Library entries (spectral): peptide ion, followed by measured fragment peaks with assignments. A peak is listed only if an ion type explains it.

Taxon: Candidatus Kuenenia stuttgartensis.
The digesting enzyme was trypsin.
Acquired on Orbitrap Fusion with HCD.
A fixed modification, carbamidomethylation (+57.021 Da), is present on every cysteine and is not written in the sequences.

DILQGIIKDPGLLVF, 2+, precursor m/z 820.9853
201.124/52[a2]  229.119/78[b2]  265.156/39[y2]  342.204/36[b3]  527.285/43[b5]  575.830/23[b11++]  632.372/38[b12++]  640.369/40[b6]
645.400/29[y6]  753.454/22[b7]  888.523/29[y8]  996.577/43[b9]  1001.607/32[y9]  1150.652/66[b11]  1171.715/28[y11]  1263.735/100[b12]
1376.821/48[b13]
Confidence: very high

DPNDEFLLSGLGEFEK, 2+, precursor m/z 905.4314
327.132/33[b3]  423.226/20[y3]  442.159/26[b4]  571.202/36[b5]  609.291/34[y5]  718.272/34[b6]  779.398/47[y7]  831.355/27[b7]
866.429/100[y8]  979.514/77[y9]  1092.599/58[y10]  1239.668/54[y11]  1368.709/23[y12]
Confidence: very high

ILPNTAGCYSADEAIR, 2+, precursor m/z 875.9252
175.120/8[y1]  184.109/5[int(PN-CO)]  199.182/15[a2]  212.104/30[int(PN)]  216.099/4[int(NT)]  227.177/6[b2]  288.204/2[y2]  295.142/9[int(PNT-H2O)]
313.152/24[int(PNT)]  359.242/6[y3]  384.190/11[int(PNTA)]  441.212/3[int(PNTAG)]  488.285/17[y4]  601.243/3[int(PNTAGC)]  603.313/6[y5]  648.291/3[y12-H2O++]
674.350/9[y6]  705.313/4[y13-H2O++]  714.317/2[y13++]  753.840/34[y14-H2O++]  761.383/28[y7]  762.845/100[y14++]  810.875/2[y15-NH3++]  819.387/8[y15++]
924.447/30[y8]  1084.478/21[y9]  1141.500/87[y10]  1212.538/44[y11]  1313.585/34[y12]  1427.628/14[y13]  1524.682/25[y14]
Confidence: very high